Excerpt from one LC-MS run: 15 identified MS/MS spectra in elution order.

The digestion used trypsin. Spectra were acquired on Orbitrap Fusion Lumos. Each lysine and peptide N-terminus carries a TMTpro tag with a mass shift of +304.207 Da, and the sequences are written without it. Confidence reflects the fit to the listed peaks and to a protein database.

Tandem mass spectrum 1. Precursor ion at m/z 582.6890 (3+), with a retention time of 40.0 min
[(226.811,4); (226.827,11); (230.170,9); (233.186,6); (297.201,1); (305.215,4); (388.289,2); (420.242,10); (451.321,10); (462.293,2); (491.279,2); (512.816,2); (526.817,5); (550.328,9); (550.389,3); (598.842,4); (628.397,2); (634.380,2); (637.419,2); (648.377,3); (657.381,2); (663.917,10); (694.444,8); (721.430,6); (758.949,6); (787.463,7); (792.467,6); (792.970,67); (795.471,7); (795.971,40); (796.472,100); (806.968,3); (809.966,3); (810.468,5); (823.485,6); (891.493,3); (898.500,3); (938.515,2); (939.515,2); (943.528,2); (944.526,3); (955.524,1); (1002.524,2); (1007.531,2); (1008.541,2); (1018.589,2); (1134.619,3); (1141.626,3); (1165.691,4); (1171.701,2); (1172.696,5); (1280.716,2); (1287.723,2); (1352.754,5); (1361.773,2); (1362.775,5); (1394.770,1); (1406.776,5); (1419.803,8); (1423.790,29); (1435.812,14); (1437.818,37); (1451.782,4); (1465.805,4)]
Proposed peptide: DAKEGSVK - fairly high, 90%
Calculated monoisotopic mass: 1745.0505 Da
Bonds covered: 7 of 7
Order not fixed by the main ion series: none
Fragment annotation: tag ion 305.215; b1+ 420.242; y1+ 451.321; b3++ 462.293; b2+ 491.279; b4++ 526.817; y2+ 550.389; b6++ 598.842; y6++ 628.397; y3+ 637.419; b7++ 648.377; y7++ 663.917; y4+ 694.444; y5+ 823.485

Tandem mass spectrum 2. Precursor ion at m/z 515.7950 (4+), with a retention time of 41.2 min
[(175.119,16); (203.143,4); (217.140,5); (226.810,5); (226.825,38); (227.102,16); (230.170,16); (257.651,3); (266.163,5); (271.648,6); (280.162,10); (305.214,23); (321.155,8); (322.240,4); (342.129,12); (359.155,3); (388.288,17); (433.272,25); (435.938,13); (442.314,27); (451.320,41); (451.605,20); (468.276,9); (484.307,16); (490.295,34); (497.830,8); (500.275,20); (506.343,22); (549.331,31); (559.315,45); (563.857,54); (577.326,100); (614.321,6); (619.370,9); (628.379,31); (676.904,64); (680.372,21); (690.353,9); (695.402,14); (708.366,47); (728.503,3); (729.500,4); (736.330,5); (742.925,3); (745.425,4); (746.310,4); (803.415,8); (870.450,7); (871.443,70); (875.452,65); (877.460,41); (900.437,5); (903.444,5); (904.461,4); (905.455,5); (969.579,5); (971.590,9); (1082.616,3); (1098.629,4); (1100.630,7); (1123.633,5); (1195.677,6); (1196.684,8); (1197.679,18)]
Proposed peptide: QGSMPEDQKK - high, 99%
Calculated monoisotopic mass: 2059.1554 Da
Bonds covered: 9 of 9
Order not fixed by the main ion series: none
Fragment annotation: internal PE 227.102; tag ion 305.214; internal PED 342.129; b1+ 433.272; y2++ 442.314; y1+ 451.320; y6+++ 451.605; b2+ 490.295; y3-NH3++ 497.830; y3++ 506.343; a3+ 549.331; b3-H2O+ 559.315; y4++ 563.857; b3+ 577.326; y5-H2O++ 619.370; y5++ 628.379; y6++ 676.904; a4+ 680.372; b4-H2O+ 690.353; b4+ 708.366

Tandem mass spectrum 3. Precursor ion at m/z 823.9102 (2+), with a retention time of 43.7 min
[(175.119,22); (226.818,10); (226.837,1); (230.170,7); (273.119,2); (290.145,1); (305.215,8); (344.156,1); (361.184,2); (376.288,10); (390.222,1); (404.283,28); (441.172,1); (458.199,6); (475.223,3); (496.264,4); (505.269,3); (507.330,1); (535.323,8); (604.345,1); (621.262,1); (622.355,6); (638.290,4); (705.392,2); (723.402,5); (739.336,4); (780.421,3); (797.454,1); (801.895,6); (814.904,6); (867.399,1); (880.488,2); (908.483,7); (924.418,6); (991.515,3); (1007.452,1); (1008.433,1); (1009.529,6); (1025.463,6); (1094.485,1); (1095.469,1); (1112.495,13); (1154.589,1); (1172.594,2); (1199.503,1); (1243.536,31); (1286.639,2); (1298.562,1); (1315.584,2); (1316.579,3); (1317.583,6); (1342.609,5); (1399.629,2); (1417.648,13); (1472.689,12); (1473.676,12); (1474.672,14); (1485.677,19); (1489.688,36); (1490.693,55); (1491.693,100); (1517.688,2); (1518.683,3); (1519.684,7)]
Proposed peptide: VMSTGQTYNADR - high, 99%
Calculated monoisotopic mass: 1645.8055 Da
Bonds covered: 11 of 11
Order not fixed by the main ion series: none
Fragment annotation: y1+ 175.119; y2-NH3+ 273.119; y2+ 290.145; tag ion 305.215; y3-NH3+ 344.156; y3+ 361.184; a1+ 376.288; b1+ 404.283; y4-NH3+ 458.199; y4+ 475.223; a2+ 507.330; b2+ 535.323; b3-H2O+ 604.345; y5-NH3+ 621.262; b3+ 622.355; y5+ 638.290; b4-H2O+ 705.392; b4+ 723.402; y6+ 739.336; b5+ 780.421; parent-H2O++ 814.904; y7+ 867.399; a6+ 880.488; b6+ 908.483; y8+ 924.418; b7-H2O+ 991.515; y9-H2O+ 1007.452; y9-NH3+ 1008.433; b7+ 1009.529; y9+ 1025.463; y10-H2O+ 1094.485; y10-NH3+ 1095.469; y10+ 1112.495; b8-H2O+ 1154.589; b8+ 1172.594; y11+ 1243.536; b9+ 1286.639; b11+ 1472.689

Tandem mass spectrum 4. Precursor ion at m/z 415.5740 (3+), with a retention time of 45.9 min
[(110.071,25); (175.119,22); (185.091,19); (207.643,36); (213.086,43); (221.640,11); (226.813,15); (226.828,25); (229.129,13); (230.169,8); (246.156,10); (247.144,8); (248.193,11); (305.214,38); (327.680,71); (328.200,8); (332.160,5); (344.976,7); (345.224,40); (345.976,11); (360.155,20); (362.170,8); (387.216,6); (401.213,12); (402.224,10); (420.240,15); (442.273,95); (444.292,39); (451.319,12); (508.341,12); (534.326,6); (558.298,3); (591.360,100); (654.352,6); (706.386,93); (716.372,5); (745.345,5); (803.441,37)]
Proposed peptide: HPDFVVAR - high, 99%
Calculated monoisotopic mass: 1243.6998 Da
Bonds covered: 7 of 7
Order not fixed by the main ion series: none
Fragment annotation: Imm-H 110.071; y1+ 175.119; internal PD-CO 185.091; internal PD 213.086; b1++ 221.640; y2-NH3+ 229.129; y2+ 246.156; internal FV 247.144; tag ion 305.214; b3++ 327.680; y3-NH3+ 328.200; y3+ 345.224; internal PDF 360.155; internal DFV 362.170; b4++ 401.213; y7++ 402.224; b1+ 442.273; y4+ 444.292; y5+ 591.360; b3+ 654.352; y6+ 706.386; y7+ 803.441

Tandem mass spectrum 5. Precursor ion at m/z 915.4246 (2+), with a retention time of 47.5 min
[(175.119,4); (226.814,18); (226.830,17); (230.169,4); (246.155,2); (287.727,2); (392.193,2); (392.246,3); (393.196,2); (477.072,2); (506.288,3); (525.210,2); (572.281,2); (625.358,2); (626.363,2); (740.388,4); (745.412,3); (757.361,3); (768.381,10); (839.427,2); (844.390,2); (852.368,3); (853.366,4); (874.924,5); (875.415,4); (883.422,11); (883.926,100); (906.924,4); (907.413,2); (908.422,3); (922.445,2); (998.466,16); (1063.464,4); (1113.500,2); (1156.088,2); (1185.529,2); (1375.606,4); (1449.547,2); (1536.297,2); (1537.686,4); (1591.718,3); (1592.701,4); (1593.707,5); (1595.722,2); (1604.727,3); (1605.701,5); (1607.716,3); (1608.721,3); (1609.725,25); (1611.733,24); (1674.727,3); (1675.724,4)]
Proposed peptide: SNFDAM[Oxidation]SGQYYAR - fairly high, 90%
Calculated monoisotopic mass: 1828.8375 Da
Bonds covered: 9 of 12
Order not fixed by the main ion series: F3-D4, G8-Q9
Fragment annotation: y1+ 175.119; y2+ 246.155; y3-NH3+ 392.193; b1+ 392.246; b2+ 506.288; y4+ 572.281; a3+ 625.358; a4+ 740.388; y6+ 757.361; b4+ 768.381; b5+ 839.427; y7+ 844.390; parent-CH4SO++ 883.422; y9-CH4SO+ 998.466

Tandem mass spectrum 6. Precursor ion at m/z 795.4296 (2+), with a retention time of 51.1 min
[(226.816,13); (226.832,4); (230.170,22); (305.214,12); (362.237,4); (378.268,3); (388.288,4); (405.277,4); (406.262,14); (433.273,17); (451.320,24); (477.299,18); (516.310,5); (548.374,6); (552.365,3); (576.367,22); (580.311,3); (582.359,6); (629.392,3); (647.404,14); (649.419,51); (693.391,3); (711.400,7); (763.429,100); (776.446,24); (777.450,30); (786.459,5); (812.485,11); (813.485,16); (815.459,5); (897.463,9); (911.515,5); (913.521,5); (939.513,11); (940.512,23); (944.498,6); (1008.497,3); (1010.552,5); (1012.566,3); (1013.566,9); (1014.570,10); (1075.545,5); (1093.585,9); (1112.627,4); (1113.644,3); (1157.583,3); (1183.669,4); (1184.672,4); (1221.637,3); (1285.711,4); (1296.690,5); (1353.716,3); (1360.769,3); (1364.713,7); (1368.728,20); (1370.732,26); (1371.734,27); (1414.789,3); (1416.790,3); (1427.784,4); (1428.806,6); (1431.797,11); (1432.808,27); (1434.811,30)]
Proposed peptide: QM[Oxidation]LGEEMK - fairly high, 90%
Calculated monoisotopic mass: 1588.8450 Da
Bonds covered: 6 of 7
Order not fixed by the main ion series: G4-E5
Fragment annotation: tag ion 305.214; a1+ 405.277; b1+ 433.273; y1+ 451.320; b2-CH4SO+ 516.310; b2+ 580.311; y2+ 582.359; b3-CH4SO+ 629.392; b3+ 693.391; y3+ 711.400; parent-CH4SO++ 763.429; b5-CH4SO+ 815.459; y5+ 897.463; b6-CH4SO+ 944.498; b6+ 1008.497; y6+ 1010.552; b7-CH4SO+ 1075.545; y7-CH4SO+ 1093.585; y7+ 1157.583

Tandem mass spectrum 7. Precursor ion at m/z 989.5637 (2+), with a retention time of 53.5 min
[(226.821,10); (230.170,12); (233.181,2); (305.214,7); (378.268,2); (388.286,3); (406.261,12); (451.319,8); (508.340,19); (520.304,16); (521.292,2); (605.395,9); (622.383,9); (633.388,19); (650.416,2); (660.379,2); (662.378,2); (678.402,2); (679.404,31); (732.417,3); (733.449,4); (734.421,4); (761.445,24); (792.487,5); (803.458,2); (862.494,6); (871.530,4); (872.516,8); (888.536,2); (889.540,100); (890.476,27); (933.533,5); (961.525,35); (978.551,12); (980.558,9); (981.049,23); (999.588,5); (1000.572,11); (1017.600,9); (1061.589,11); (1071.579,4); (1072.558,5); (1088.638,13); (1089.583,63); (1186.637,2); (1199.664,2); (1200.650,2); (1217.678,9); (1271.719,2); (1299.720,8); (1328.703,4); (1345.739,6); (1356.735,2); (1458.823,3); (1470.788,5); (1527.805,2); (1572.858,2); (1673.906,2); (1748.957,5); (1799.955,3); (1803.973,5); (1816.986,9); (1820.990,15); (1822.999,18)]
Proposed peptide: TNLQEAQPLGNGK - high, 99%
Calculated monoisotopic mass: 1977.1140 Da
Bonds covered: 12 of 12
Order not fixed by the main ion series: none
Fragment annotation: tag ion 305.214; a1+ 378.268; b1+ 406.261; y1+ 451.319; y2+ 508.340; b2+ 520.304; a3+ 605.395; y3+ 622.383; b3+ 633.388; y4-NH3+ 662.378; y4+ 679.404; a4+ 733.449; b4+ 761.445; y5+ 792.487; y6-NH3+ 872.516; y6+ 889.540; a6+ 933.533; b6+ 961.525; parent-H2O++ 980.558; parent-NH3++ 981.049; y7-NH3+ 1000.572; y7+ 1017.600; a7+ 1061.589; b7-H2O+ 1071.579; b7-NH3+ 1072.558; y8+ 1088.638; b7+ 1089.583; b8+ 1186.637; y9-H2O+ 1199.664; y9-NH3+ 1200.650; y9+ 1217.678; a9+ 1271.719; b9+ 1299.720; y10-NH3+ 1328.703; y10+ 1345.739; b10+ 1356.735; y11+ 1458.823; b11+ 1470.788; b12+ 1527.805; y12+ 1572.858

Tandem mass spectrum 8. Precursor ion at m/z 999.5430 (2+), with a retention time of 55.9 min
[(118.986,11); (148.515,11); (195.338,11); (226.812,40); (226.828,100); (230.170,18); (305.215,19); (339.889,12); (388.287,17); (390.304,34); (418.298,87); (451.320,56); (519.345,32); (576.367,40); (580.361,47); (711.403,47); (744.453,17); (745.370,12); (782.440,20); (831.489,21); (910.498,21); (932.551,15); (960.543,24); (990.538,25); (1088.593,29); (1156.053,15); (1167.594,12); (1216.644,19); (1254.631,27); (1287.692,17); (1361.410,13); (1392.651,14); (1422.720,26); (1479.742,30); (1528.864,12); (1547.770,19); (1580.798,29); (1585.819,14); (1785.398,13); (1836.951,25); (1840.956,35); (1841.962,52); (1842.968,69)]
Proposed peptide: LTGPASEQQAMEK - high, 99%
Calculated monoisotopic mass: 1997.0749 Da
Bonds covered: 10 of 12
Order not fixed by the main ion series: P4-A5, E7-Q8
Fragment annotation: tag ion 305.215; a1+ 390.304; b1+ 418.298; y1+ 451.320; b2+ 519.345; b3+ 576.367; y2+ 580.361; y3+ 711.403; b5+ 744.453; y4+ 782.440; b6+ 831.489; y5+ 910.498; parent-H2O++ 990.538; b8+ 1088.593; y7+ 1167.594; b9+ 1216.644; y8+ 1254.631; b10+ 1287.692; y10+ 1422.720; y11+ 1479.742; b12+ 1547.770; y12+ 1580.798

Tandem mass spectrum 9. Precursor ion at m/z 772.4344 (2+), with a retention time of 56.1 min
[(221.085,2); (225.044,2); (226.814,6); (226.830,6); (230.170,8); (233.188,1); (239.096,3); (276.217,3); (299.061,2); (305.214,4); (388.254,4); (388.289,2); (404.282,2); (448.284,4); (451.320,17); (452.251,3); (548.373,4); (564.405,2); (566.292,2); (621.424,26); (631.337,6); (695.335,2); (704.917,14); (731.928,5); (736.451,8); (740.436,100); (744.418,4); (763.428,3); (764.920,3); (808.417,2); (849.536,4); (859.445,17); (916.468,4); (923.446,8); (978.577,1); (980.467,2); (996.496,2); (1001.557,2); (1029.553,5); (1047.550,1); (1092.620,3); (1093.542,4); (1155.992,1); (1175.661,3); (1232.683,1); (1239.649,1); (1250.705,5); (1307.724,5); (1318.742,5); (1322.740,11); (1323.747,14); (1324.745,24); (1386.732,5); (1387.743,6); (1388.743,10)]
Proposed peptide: M[Oxidation]NELDGIK - high, 99%
Calculated monoisotopic mass: 1542.8573 Da
Bonds covered: 7 of 7
Order not fixed by the main ion series: none
Fragment annotation: tag ion 305.214; y1+ 451.320; b1+ 452.251; y2+ 564.405; b2+ 566.292; y3+ 621.424; b3-CH4SO+ 631.337; b3+ 695.335; y4+ 736.451; parent-CH4SO++ 740.436; b4-CH4SO+ 744.418; parent-H2O++ 763.428; b4+ 808.417; y5+ 849.536; b5-CH4SO+ 859.445; b6-CH4SO+ 916.468; b5+ 923.446; y6+ 978.577; b6+ 980.467; b7-CH4SO+ 1029.553; y7+ 1092.620; b7+ 1093.542

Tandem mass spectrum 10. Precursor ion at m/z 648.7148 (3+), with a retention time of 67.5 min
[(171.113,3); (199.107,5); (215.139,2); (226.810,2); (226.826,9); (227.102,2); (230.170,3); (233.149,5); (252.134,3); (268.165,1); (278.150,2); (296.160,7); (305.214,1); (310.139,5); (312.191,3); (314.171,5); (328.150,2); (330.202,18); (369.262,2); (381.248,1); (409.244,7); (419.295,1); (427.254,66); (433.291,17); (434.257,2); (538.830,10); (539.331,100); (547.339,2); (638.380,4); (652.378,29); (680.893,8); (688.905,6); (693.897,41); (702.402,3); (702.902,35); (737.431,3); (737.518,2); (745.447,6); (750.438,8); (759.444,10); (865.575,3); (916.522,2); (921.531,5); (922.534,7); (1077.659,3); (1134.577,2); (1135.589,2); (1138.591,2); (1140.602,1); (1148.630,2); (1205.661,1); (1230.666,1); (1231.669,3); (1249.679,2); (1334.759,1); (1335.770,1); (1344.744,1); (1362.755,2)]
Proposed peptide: KQPDPETLPPTL - high, 99%
Calculated monoisotopic mass: 1943.1225 Da
Bonds covered: 8 of 11
Order not fixed by the main ion series: P3-D4, P5-E6, T11-L12
Fragment annotation: internal PT-CO 171.113; internal PT 199.107; y2-H2O+ 215.139; internal PE 227.102; y2+ 233.149; internal PPT-H2O 278.150; internal PPT 296.160; tag ion 305.214; internal PDP 310.139; y3-H2O+ 312.191; internal PET 328.150; y3+ 330.202; b1++ 369.262; y4-H2O+ 409.244; y4+ 427.254; b2++ 433.291; b4++ 539.331; b6++ 652.378; b7-H2O++ 693.897; b7++ 702.902; b1+ 737.518; b8-H2O++ 750.438; b8++ 759.444; b2+ 865.575; b4+ 1077.659

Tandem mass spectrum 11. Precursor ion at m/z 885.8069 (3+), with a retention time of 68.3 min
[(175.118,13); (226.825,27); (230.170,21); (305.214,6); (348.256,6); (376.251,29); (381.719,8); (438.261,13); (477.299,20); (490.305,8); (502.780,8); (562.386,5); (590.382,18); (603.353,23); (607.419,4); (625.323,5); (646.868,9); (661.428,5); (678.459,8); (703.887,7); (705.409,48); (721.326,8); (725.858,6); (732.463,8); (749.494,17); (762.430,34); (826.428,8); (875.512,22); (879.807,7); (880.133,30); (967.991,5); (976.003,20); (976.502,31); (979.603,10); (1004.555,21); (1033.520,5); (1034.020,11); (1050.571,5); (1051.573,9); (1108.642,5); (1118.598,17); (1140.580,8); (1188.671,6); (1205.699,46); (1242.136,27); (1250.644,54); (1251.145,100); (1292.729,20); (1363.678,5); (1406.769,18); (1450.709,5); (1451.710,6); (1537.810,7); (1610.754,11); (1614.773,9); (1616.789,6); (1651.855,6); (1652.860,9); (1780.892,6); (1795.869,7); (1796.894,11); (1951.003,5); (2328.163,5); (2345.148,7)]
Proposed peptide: ATIDGLENMNSPEMVAAKR - high, 99%
Calculated monoisotopic mass: 2654.4017 Da
Bonds covered: 17 of 18
Order not fixed by the main ion series: M14-V15
Fragment annotation: y1+ 175.118; tag ion 305.214; a1+ 348.256; b1+ 376.251; b2+ 477.299; y6++ 490.305; a3+ 562.386; b3+ 590.382; y8++ 603.353; y2+ 607.419; y9++ 646.868; y3-NH3+ 661.428; y3+ 678.459; y10++ 703.887; b4+ 705.409; y4-NH3+ 732.463; y4+ 749.494; b5+ 762.430; y12++ 826.428; b6+ 875.512; parent-H2O+++ 879.807; parent-NH3+++ 880.133; y15++ 976.003; y15++ M+1 976.502; y6+ 979.603; b7+ 1004.555; y16++ 1033.520; y16++ M+1 1034.020; y7+ 1108.642; b8+ 1118.598; y18++ 1140.580; y8-NH3+ 1188.671; y8+ 1205.699; y9+ 1292.729; b10+ 1363.678; y10+ 1406.769; b11+ 1450.709; b11+ M+1 1451.710; y11+ 1537.810; y12+ 1651.855; y12+ M+1 1652.860; y13+ 1780.892; y15+ 1951.003

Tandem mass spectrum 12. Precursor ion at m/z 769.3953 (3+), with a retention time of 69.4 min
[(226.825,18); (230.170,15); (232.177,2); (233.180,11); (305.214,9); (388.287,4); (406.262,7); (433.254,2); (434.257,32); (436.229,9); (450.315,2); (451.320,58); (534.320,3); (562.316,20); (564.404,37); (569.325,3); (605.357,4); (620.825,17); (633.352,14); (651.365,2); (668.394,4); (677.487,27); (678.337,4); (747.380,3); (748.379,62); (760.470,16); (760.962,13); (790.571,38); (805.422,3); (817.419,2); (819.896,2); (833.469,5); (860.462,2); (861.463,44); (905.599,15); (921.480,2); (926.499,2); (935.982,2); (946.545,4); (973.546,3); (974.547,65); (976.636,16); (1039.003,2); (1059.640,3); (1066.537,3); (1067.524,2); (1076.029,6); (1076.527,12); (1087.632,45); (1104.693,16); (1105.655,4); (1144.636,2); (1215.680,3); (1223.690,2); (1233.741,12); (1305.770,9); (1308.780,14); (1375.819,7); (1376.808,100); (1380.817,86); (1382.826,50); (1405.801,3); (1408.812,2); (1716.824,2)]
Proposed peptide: TYVPADDYRVLGTDGFGR - fairly high, 90%
Calculated monoisotopic mass: 2305.1664 Da
Bonds covered: 7 of 17
Order not fixed by the main ion series: P4-D6, Y8-R9, V10-D14, G15-R18
Fragment annotation: tag ion 305.214; b1+ 406.262; y4+ 436.229; b2+ 569.325; y11++ 620.825; b3+ 668.394; y12++ 678.337; y15++ 819.896; y9+ 921.480; b14++ 935.982; b7+ 1066.537
Probable second peptide in the scan: EQADLLLK/2 at m/z 769.48, with y1+ 451.320; b2+ 562.316; y2+ 564.404; b3+ 633.352; y3+ 677.487; b4+ 748.379; y4+ 790.571; b5+ 861.463; y5+ 905.599; b6+ 974.547; y6+ 976.636; b7+ 1087.632; y7+ 1104.693

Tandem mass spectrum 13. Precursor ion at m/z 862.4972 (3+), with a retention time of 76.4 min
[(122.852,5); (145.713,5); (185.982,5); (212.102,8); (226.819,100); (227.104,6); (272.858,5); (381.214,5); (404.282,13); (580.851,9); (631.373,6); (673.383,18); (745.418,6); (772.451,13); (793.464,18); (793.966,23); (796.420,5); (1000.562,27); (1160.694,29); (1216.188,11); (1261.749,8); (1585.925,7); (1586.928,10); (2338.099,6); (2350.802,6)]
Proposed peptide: VGPDVLDPNLTPEVVKER - fairly high, 90%
Calculated monoisotopic mass: 2584.4721 Da
Bonds covered: 6 of 17
Order not fixed by the main ion series: G2-D4, L6-D7, P8-L10, P12-R18
Fragment annotation: internal PN 212.102; internal PE 227.104; b1+ 404.282; y7++ 580.851; y8++ 631.373; b4+ 673.383; b5+ 772.451; y11++ 793.464; y11++ M+1 793.966; b7+ 1000.562; y7+ 1160.694; y8+ 1261.749; y11+ 1585.925; y11+ M+1 1586.928

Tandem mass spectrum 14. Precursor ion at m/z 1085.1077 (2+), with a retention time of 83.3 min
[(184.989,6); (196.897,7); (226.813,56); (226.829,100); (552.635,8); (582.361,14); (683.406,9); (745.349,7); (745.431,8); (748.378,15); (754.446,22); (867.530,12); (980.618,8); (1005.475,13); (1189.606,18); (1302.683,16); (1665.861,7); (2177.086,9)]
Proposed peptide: DVNDEQLALIATMK - high, 99%
Calculated monoisotopic mass: 2168.2008 Da
Bonds covered: 7 of 13
Order not fixed by the main ion series: D1-D4, E5-Q6, L7-A8, M13-K14
Fragment annotation: y2+ 582.361; y3+ 683.406; b4+ 748.378; y4+ 754.446; y5+ 867.530; y6+ 980.618; b6+ 1005.475; b8+ 1189.606; b9+ 1302.683

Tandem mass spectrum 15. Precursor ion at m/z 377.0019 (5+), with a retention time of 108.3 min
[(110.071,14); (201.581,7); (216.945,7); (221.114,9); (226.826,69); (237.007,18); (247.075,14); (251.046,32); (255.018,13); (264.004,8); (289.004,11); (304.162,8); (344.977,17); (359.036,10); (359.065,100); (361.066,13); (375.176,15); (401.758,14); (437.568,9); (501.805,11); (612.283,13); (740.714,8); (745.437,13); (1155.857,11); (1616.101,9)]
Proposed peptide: VRIEAQMHGGGHER - fairly high, 90%
Calculated monoisotopic mass: 1879.9760 Da
Bonds covered: 5 of 13
Order not fixed by the main ion series: V1-E4, A5-M7, E13-R14
Fragment annotation: Imm-H 110.071; y3++ 221.114; y2+ 304.162; y7++ 375.176; b4++ 401.758; y6+ 612.283